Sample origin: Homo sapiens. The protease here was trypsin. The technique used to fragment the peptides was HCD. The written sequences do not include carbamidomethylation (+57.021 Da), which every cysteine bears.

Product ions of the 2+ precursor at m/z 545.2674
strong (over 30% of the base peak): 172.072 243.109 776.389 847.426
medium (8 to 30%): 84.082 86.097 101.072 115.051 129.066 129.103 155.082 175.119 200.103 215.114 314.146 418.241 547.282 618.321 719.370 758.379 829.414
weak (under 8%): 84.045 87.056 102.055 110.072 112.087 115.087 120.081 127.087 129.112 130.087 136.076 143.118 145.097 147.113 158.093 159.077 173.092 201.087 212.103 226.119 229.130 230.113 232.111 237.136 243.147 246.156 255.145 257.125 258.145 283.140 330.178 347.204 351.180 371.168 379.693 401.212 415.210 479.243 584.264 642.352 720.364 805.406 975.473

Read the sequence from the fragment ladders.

For the precursor at m/z 545.2674 in charge state 2+, the neutral mass is 1088.520 Da.

y series | from C-terminus | start H2O + H+ (19.018):
y1 175.119: +156.101 = R
y2 246.156: +71.037 = A
y3 347.204: +101.048 = T
y4 418.241: +71.037 = A
y5 547.282: +129.041 = E
y6 618.321: +71.039 = A
y7 719.370: +101.049 = T
y8 776.389: +57.019 = G
y9 847.426: +71.037 = A
From the last y ion up to MH+: 242.10 = a gap that may be N + Q (this step gives no order)

The b series goes from the N-terminus, and its starting value is a proton (1.007):
b(n) 115.051: +114.044 = maybe N, or G + G
b(n) 172.072: +57.021 = G
b(n) 243.109: +71.037 = A
b(n) 314.146: +71.037 = A
b(n) 371.168: +57.022 = G

Sequence with mass gaps: [gap 114.044]GAAGTAEATAR.

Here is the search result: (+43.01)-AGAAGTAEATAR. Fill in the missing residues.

The gap of 114.044 is (+43.01)-A, calculated 114.043.
Calculated mass 1088.521 Da; observed 1088.520 Da.

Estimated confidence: almost certain
Peak identities:
ion	m/z
b(2)	172.072
b(3)	243.109
y(8)	776.389
y(9)	847.426
b(1)	115.051
a(3)	215.114
internal GAA	200.103
y(4)	418.241
y(1)	175.119
internal GA	129.066
y(6)	618.321
y(5)	547.282
b(4)	314.146
y(7)	719.370
y(8)-H2O	758.379
internal TA-H2O	155.082
y(9)-H2O	829.414
internal GA-CO	101.072
a(1)	87.056
y(8)-H2O 2+	379.693
imm E-H2O	84.045
y(7)-H2O 2+	351.180
y(3)	347.204
internal AGT-H2O	212.103
y(2)	246.156
internal TA	173.092
y(2)-NH3	229.130
y(1)-NH3	158.093
y(9)-H2O 2+	415.210
imm R-NH3	112.087
y(3)-NH3	330.178
b(5)	371.168
internal AE	201.087
imm E	102.055
internal GAAG	257.125
y(4)-NH3	401.212
internal GT	159.077
y(11)-H2O 2+	479.243
imm R	129.112
internal AGT	230.113
internal TA-CO	145.097